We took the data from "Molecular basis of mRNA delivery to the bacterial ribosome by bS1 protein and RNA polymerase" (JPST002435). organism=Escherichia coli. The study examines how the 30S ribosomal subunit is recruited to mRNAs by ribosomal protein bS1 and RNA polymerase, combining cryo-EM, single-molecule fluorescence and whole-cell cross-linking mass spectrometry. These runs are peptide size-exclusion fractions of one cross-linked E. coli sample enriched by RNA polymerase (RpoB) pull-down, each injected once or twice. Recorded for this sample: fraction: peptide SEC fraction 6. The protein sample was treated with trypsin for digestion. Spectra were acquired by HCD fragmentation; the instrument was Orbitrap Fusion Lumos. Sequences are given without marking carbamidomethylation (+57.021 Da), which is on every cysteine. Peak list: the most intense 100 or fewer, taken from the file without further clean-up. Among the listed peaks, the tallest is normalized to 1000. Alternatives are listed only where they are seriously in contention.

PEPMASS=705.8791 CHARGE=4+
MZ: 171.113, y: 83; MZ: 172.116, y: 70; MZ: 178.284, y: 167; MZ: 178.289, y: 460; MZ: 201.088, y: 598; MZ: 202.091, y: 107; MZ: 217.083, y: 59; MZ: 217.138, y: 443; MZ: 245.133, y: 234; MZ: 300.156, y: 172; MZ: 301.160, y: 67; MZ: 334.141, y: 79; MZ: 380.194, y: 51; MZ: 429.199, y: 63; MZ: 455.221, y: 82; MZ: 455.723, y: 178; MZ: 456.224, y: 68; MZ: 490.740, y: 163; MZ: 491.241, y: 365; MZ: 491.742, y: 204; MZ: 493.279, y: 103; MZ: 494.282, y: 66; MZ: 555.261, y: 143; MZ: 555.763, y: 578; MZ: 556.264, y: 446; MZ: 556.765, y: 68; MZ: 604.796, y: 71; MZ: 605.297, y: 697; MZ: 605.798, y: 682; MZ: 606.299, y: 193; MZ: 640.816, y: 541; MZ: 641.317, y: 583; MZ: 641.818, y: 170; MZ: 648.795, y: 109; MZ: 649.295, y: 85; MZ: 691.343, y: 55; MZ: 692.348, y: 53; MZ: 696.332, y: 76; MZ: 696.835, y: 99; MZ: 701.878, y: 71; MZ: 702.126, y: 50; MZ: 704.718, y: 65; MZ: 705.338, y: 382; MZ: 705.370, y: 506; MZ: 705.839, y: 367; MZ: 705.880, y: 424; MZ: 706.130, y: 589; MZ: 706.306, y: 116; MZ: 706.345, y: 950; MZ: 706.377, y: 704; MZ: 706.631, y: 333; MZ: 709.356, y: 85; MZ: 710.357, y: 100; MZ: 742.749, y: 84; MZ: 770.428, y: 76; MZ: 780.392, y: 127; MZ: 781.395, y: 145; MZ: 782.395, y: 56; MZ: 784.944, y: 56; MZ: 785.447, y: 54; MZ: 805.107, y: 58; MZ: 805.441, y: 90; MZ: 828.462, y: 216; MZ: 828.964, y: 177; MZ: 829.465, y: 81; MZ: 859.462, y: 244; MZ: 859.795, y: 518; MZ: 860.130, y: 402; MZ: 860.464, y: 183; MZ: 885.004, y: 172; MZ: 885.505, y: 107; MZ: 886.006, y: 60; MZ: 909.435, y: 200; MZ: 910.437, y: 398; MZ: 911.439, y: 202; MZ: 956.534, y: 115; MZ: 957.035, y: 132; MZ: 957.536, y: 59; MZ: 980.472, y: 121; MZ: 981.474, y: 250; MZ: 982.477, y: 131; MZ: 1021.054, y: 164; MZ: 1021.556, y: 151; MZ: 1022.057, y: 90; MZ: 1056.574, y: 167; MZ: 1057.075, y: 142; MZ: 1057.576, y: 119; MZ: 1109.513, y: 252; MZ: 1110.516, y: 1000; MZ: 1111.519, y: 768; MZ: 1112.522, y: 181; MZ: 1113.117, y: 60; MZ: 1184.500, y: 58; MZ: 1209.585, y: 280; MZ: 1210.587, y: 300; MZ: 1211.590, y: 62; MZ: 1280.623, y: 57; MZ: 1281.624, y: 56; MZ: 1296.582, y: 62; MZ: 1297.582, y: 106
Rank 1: MIYSTLAEE[Methyl]LSTTVHALALHTYTIK (confidence 0.90)
Mods: methylation on E9
Monoisotopic mass: 2819.4779 Da
Mass error: +3.3 ppm
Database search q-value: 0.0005
From protein: DNA-binding transcriptional regulator BolA (bolA, P0ABE2)
Location: 59-83
Taxon: Escherichia coli
Measured neutral mass: 2819.487 Da
Residues the ladder does not order: M1-I2, S4-T5, T12-K25
Interpreted peaks: 217.138 -> a2 | 245.133 -> b2 | 705.880 -> p++++ | 706.130 -> p++++ iso1 | 706.377 -> p++++ iso2 | 706.631 -> p++++ iso3 | 709.356 -> b6 | 780.392 -> b7 | 784.944 -> y14++ | 785.447 -> y14++ iso1 | 805.107 -> y22+++ | 805.441 -> y22+++ iso1 | 828.462 -> y15++ | 828.964 -> y15++ iso1 | 829.465 -> y15++ iso2 | 859.462 -> y23+++ | 859.795 -> y23+++ iso1 | 860.130 -> y23+++ iso2 | 860.464 -> y23+++ iso3 | 885.004 -> y16++ | 885.505 -> y16++ iso1 | 886.006 -> y16++ iso2 | 909.435 -> b8 | 956.534 -> y17++ | 957.035 -> y17++ iso1 | 957.536 -> y17++ iso2 | 1021.054 -> y18++ | 1021.556 -> y18++ iso1 | 1022.057 -> y18++ iso2 | 1056.574 -> y19++ | 1057.075 -> y19++ iso1 | 1057.576 -> y19++ iso2 | 1113.117 -> y20++